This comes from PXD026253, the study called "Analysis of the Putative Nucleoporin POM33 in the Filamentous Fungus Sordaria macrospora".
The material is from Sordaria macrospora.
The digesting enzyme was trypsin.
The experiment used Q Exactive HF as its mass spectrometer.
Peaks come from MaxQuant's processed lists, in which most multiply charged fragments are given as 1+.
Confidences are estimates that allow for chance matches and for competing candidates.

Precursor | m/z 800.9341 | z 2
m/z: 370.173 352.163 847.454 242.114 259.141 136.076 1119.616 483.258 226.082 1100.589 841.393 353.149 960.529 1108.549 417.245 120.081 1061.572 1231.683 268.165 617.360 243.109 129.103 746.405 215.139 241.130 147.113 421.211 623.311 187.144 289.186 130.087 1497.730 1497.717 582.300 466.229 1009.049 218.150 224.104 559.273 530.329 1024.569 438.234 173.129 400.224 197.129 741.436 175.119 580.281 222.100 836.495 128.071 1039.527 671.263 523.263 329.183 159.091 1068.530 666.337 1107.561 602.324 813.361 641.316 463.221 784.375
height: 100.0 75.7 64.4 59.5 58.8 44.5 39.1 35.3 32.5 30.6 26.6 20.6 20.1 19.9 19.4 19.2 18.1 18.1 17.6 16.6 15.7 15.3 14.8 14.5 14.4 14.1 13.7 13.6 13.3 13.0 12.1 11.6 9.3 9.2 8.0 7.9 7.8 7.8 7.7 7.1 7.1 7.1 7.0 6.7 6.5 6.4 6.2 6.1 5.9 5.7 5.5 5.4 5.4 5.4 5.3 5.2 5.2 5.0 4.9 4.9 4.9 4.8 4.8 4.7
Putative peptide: [Formyl]-VNQIGTLTESIQAAK
Estimated confidence: probable, 85%
Molecular formula: C68H117N19O25; Intensity explained: 60%; Bond coverage: 14 of 14; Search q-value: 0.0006; Residues the ladder does not order: none
Marked peaks:
128.071	b1
129.103	y1-H2O
130.087	y1-NH3
147.113	y1
187.144	TL-CO internal
197.129	TL-H2O internal
215.139	TL internal
218.150	y2
224.104	b2-H2O
242.114	b2
243.109	NQ internal
289.186	y3
329.183	SIQ internal
352.163	b3-H2O
353.149	b3-NH3
370.173	b3
400.224	y4-NH3
417.245	y4
466.229	b4-NH3
483.258	b4
530.329	y5
617.360	y6
623.311	b6-H2O
641.316	b6
746.405	y7
847.454	y8
960.529	y9
1061.572	y10
1100.589	y11-H2O
1231.683	y12